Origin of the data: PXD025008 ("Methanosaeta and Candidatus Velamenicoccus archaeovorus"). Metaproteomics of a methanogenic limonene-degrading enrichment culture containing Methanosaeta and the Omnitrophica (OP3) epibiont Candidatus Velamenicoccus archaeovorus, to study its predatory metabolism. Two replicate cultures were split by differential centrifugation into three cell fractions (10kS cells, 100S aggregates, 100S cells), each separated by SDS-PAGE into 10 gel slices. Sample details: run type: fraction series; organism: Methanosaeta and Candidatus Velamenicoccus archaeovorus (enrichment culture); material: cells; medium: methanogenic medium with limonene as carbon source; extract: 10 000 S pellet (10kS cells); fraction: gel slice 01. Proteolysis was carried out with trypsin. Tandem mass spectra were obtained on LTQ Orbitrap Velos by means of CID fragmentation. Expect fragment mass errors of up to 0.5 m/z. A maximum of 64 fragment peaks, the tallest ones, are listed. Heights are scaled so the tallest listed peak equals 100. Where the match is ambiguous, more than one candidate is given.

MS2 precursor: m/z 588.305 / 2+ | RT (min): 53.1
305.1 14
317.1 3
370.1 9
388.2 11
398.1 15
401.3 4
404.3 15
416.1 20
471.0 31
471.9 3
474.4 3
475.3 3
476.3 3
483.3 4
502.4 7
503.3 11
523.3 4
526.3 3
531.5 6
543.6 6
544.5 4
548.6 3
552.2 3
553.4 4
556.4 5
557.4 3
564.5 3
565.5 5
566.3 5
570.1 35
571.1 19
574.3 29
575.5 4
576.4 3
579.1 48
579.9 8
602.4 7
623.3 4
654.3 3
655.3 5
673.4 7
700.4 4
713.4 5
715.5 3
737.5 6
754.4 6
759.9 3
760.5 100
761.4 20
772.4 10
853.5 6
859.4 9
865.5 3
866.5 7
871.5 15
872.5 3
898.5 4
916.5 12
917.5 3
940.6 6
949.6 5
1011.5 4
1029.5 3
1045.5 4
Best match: N[Deamidated]GSGVWAVVSAK
Chance of being right: 99%
Formula: C52H82N14O17 | Cleavages seen: 8 of 11 | Measured neutral mass: 1174.595 Da | Order not shown by the fragments: N1-S3, S10-A11
Peak assignments: y3 (305.1); b4 (317.1); a5 (388.2); b5-H2O (398.1); y4 (404.3); b5 (416.1); y5 (503.3); y6-H2O (556.4); y6 (574.3); y6 M+1 (575.5); precursor-H2O^2 (579.1); b6 (602.4); b7-H2O (655.3); b7 (673.4); b8-H2O (754.4); y7 (760.5); y7 M+1 (761.4); b8 (772.4); b9-H2O (853.5); y8 (859.4); b9 (871.5); b9 M+1 (872.5); y9-H2O (898.5); y9 (916.5); y9 M+1 (917.5); b10-H2O (940.6); b11-H2O (1011.5); b11 (1029.5)